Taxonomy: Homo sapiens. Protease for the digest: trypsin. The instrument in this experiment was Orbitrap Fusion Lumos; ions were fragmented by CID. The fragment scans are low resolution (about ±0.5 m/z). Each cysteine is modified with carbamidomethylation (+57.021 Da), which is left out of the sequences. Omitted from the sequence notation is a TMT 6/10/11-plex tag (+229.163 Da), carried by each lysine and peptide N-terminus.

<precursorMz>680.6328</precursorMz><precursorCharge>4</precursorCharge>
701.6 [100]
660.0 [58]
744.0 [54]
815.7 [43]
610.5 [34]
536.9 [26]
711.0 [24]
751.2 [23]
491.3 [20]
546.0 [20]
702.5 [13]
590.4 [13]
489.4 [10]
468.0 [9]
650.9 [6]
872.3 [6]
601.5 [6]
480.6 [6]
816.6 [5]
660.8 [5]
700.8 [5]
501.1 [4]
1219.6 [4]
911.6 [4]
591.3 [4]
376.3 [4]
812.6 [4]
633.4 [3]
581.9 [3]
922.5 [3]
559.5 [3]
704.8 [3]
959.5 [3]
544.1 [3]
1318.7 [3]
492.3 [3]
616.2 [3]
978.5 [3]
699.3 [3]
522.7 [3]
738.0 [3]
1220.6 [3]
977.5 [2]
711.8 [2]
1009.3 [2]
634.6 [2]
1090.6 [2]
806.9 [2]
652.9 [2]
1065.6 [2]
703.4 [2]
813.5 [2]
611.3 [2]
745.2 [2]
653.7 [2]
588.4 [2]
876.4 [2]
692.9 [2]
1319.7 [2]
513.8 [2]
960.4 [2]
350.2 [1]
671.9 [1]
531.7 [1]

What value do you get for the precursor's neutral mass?
Subtract 1.00728 from the m/z and multiply the result by 4: 2718.502 Da.

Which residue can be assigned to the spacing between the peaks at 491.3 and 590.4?
It works out to 99.1, which fits valine (V) (residue mass 99.1).

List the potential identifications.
{"FGAQQDTIEVPEKDLVDK": "confident, 99%"}

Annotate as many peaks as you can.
[(701.6, "y8++"), (660.0, "b10++"), (815.7, "y10++"), (610.5, "b9++"), (751.2, "y9++"), (491.3, "y2"), (546.0, "b8++"), (590.4, "y3"), (489.4, "b7++"), (650.9, "b10-H2O++"), (872.3, "y11++"), (601.5, "b9-H2O++"), (1219.6, "b9"), (591.3, "y3 isotope"), (376.3, "y1"), (633.4, "b4"), (922.5, "y12++"), (959.5, "b7-H2O"), (1318.7, "b10"), (492.3, "y2 isotope"), (1220.6, "b9 isotope"), (977.5, "b7"), (1009.3, "b14++"), (1090.6, "b8"), (652.9, "y7++"), (1319.7, "b10 isotope"), (960.4, "b7-H2O isotope")]

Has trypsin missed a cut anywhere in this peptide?
Yes: after K13 (1 in all).

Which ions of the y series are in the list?
y1, y2, y3, y7, y8, y9, y10, y11 and y12.